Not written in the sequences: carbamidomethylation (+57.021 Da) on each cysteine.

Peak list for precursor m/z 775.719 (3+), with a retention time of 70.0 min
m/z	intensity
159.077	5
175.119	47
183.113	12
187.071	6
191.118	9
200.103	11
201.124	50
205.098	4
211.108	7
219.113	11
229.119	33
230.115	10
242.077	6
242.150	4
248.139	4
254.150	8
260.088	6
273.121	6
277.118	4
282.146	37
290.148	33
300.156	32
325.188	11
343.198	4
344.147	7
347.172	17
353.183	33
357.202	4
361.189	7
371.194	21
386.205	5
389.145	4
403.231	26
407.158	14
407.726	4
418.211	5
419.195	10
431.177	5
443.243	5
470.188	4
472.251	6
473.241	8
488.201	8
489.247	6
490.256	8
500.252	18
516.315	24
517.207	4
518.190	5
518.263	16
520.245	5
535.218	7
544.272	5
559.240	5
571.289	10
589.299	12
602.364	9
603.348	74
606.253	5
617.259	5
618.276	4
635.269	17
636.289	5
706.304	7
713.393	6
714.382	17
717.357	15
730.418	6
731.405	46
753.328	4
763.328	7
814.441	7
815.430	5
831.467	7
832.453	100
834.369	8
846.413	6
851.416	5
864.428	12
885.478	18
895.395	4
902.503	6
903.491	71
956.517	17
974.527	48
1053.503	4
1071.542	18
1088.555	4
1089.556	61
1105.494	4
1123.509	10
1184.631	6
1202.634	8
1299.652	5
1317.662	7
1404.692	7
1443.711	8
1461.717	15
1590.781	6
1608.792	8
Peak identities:
mz,ion
175.119,y1 +R
290.148,y2 +N[Deamidated]
403.231,y3 +L
516.315,y4 +L
603.348,y5 +S
731.405,y6 +Q
832.453,y7 +T
903.491,y8 +A
974.527,y9 +A
1089.556,y10 +D
1202.634,y11 +L
1317.662,y12 +D
1404.692,y13 +S
1461.717,y14 +G
1608.792,y15 +F
229.119,b2 +EV
300.156,b3 +A
371.194,b4 +A
518.263,b5 +F
589.299,b6 +A
717.357,b7 +Q
864.428,b8 +F
1123.509,b11 +GSD
273.121,y2-NH3
386.205,y3-NH3
713.393,y6-H2O
714.382,y6-NH3
357.202,y6-H2O 2+
814.441,y7-H2O
815.430,y7-NH3
407.726,y7-H2O 2+
885.478,y8-H2O
443.243,y8-H2O 2+
956.517,y9-H2O
1071.542,y10-H2O
1184.631,y11-H2O
1299.652,y12-H2O
1443.711,y14-H2O
1590.781,y15-H2O
211.108,b2-H2O
282.146,b3-H2O
353.183,b4-H2O
500.252,b5-H2O
571.289,b6-H2O
846.413,b8-H2O
1105.494,b11-H2O
201.124,a2
343.198,a4
159.077,DA-CO internal
187.071,DA internal
191.118,AF-CO internal
200.103,AQ internal
205.098,FG internal
219.113,AF internal
230.115,TQ internal
242.077,GSD-H2O internal
242.150,VAA internal
260.088,GSD internal
344.147,DLD internal
347.172,FAQ internal
361.189,AAFA internal
407.158,FGSD internal
418.211,AFAQ internal
431.177,SDLD internal
Candidate peptides:
1. EVAAFAQFGSDLDAATQSLLN[Deamidated]R (high, 99%)
PTMs: deamidation on N21 | Formula: C101H157N27O36 | Theoretical neutral mass: 2324.1285 Da | Matched intensity: 83% | Cleavages seen: 20 of 21 | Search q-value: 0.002 | Residues the ladder does not order: E1-V2

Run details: Protein cleavage by trypsin. The data come from Orbitrap Fusion Lumos.